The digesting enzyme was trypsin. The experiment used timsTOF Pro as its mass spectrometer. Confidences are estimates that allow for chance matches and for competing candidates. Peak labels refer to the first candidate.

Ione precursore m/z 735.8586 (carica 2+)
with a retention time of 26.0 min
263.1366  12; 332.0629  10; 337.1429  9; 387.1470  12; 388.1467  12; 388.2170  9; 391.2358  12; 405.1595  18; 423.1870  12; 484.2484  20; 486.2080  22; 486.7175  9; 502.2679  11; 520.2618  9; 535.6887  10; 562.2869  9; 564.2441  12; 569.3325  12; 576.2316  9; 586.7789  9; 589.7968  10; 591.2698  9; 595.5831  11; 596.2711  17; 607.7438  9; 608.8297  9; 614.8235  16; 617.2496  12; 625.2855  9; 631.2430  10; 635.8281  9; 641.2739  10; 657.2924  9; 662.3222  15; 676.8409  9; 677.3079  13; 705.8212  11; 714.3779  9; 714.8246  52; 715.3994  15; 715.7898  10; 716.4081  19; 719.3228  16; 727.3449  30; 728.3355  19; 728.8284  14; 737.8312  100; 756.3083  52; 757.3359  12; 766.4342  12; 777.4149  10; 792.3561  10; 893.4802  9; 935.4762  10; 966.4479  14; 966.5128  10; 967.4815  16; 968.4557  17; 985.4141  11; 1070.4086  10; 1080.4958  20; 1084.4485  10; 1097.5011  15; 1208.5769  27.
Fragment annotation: b7 756.31 | precursor-NH3²⁺ 727.34 | b11 1208.58 | b5-H2O 486.21 | y8²⁺ 484.25 | b10 1080.50 | b4 405.16 | b11-NH3²⁺ 596.27 | y8 967.48 | y6 715.40 | b9 966.45 | y3 391.24 | b4-H2O 387.15 | y2 263.14 | b6 641.27
Matches:
1. DSTTVHDPINKPF, 99%
Modified residues: none
Molecular formula: C65H99N17O22
Precursor mass error: -8.4 ppm
Explained intensity: 31%
Precursor neutral mass: 1469.703 Da
Residues whose order the peaks leave open: D1-T4, P8-I9, P12-F13